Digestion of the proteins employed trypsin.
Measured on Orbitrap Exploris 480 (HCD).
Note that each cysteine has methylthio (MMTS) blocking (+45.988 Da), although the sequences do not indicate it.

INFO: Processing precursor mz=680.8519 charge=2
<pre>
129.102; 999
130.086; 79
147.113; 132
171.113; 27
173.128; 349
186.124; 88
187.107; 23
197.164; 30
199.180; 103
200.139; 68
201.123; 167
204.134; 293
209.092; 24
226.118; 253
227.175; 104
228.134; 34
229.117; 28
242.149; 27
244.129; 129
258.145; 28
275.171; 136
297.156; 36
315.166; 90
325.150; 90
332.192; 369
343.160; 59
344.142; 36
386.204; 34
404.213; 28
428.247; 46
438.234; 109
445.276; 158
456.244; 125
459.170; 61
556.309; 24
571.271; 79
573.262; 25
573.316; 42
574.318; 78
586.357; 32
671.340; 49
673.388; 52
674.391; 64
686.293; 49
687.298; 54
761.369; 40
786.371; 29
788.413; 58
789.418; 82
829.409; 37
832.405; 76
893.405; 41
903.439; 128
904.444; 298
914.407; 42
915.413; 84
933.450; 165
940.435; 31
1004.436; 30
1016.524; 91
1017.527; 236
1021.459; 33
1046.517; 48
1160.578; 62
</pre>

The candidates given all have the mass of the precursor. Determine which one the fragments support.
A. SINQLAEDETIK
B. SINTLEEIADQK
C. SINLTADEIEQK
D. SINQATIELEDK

Answer: C, SINLTADEIEQK.

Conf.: very strong, 99%
Fragment ions: 129.102 y1-H2O+; 173.128 a2+; 201.123 b2+; 933.450 y8+; 275.171 y2+; 147.113 y1+; 315.166 b3+; 130.086 y1-NH3+; 832.405 y7+; 1160.578 y10+; 428.247 b4+; 761.369 y6+; 297.156 b3-H2O+; 386.204 y3-H2O+; 404.213 y3+; 258.145 y2-NH3+